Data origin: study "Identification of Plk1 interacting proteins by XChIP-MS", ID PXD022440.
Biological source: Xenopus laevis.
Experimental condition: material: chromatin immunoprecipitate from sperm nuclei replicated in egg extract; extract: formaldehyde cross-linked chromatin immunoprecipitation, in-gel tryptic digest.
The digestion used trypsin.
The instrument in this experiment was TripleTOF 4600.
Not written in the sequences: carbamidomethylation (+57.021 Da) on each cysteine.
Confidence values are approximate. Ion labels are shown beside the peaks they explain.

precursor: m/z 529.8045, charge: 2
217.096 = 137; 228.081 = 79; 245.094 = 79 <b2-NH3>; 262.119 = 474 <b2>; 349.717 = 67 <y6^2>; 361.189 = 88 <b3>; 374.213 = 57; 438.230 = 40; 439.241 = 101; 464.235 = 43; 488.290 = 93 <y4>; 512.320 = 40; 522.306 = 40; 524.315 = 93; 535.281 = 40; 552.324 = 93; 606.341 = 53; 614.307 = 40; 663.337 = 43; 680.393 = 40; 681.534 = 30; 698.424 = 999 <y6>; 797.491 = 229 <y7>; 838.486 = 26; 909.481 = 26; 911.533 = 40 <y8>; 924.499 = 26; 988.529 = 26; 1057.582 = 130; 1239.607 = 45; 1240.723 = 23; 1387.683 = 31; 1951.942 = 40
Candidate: FNVPLNNLK
Reliability: 99%
Other candidates: n/a
Modifications: none | Molecular formula: C49H79N13O13 | Calculated monoisotopic mass: 1057.5920 Da | Precursor mass error: +2.3 ppm | Intensity explained: 61% | Observed mass: 1057.594 Da | Order not shown by the fragments: P4-L5, N6-K9